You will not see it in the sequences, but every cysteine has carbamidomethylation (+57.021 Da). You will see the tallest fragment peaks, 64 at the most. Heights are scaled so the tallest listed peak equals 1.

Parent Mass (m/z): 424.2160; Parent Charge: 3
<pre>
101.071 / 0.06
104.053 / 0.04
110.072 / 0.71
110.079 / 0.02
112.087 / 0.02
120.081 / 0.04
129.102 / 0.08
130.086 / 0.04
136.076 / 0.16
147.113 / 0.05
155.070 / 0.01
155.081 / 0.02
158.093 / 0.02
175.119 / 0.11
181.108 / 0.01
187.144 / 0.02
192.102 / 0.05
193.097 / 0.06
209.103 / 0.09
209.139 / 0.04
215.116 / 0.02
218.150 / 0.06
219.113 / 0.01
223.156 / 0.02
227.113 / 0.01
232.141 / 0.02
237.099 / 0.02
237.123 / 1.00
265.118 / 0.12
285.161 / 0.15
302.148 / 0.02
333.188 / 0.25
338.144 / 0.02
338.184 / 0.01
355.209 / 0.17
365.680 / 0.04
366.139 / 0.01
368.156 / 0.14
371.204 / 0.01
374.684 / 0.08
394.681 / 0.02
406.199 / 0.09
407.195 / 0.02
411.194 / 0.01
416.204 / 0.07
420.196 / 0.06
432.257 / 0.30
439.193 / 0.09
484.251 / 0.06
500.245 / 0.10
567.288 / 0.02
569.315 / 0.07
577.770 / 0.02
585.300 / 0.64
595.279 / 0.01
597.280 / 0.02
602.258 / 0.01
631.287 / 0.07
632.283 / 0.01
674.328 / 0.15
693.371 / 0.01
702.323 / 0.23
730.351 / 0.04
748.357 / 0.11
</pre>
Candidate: VRDEMAHVTGR (confidence 0.99)
PTMs: none; Molecular formula: C51H87N19O17S; Calculated mass: 1269.6248 Da; Error: +1.1 ppm; Share of listed intensity explained: 40%; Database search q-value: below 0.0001; From protein: Protein argonaute-3 (AGO3, Q9H9G7); Organism: Homo sapiens; Precursor neutral mass: 1269.626 Da
Assigned peaks:
<pre>
101.071 / 0.06 "none"
104.053 / 0.04 "imm(M)"
110.072 / 0.71 "imm(H)"
110.079 / 0.02 "none"
112.087 / 0.02 "imm(R-NH3)"
120.081 / 0.04 "b(2)-NH3 2+"
129.102 / 0.08 "none"
130.086 / 0.04 "none"
136.076 / 0.16 "none"
147.113 / 0.05 "none"
155.070 / 0.01 "none"
155.081 / 0.02 "none"
158.093 / 0.02 "y(1)-NH3"
175.119 / 0.11 "y(1)"
181.108 / 0.01 "none"
187.144 / 0.02 "none"
192.102 / 0.05 "none"
193.097 / 0.06 "none"
209.103 / 0.09 "none"
209.139 / 0.04 "none"
215.116 / 0.02 "y(2)-NH3"
218.150 / 0.06 "none"
219.113 / 0.01 "none"
223.156 / 0.02 "none"
227.113 / 0.01 "none"
232.141 / 0.02 "y(2)"
237.099 / 0.02 "none"
237.123 / 1.00 "none"
265.118 / 0.12 "none"
285.161 / 0.15 "y(5) 2+"
302.148 / 0.02 "none"
333.188 / 0.25 "y(3)"
338.144 / 0.02 "none"
338.184 / 0.01 "internal HVT"
355.209 / 0.17 "none"
365.680 / 0.04 "none"
366.139 / 0.01 "none"
368.156 / 0.14 "none"
371.204 / 0.01 "b(3)"
374.684 / 0.08 "none"
394.681 / 0.02 "none"
406.199 / 0.09 "none"
407.195 / 0.02 "none"
411.194 / 0.01 "b(7)-H2O 2+"
416.204 / 0.07 "none"
420.196 / 0.06 "b(7) 2+"
432.257 / 0.30 "y(4)"
439.193 / 0.09 "none"
484.251 / 0.06 "none"
500.245 / 0.10 "b(4)"
567.288 / 0.02 "none"
569.315 / 0.07 "y(5)"
577.770 / 0.02 "y(10)-NH3 2+"
585.300 / 0.64 "none"
595.279 / 0.01 "none"
597.280 / 0.02 "none"
602.258 / 0.01 "none"
631.287 / 0.07 "b(5)"
632.283 / 0.01 "none"
674.328 / 0.15 "a(6)"
693.371 / 0.01 "none"
702.323 / 0.23 "b(6)"
730.351 / 0.04 "none"
748.357 / 0.11 "none"
</pre>

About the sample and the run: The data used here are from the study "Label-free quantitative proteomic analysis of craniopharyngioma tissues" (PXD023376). The biological material was derived from Homo sapiens. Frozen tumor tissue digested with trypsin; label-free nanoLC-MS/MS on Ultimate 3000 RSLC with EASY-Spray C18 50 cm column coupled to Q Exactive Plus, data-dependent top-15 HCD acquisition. Sample details: material: tumor tissue; clinical group: adamantinomatous craniopharyngioma. The digest was prepared with trypsin. Instrument used: Q Exactive Plus. Fragmentation used: HCD.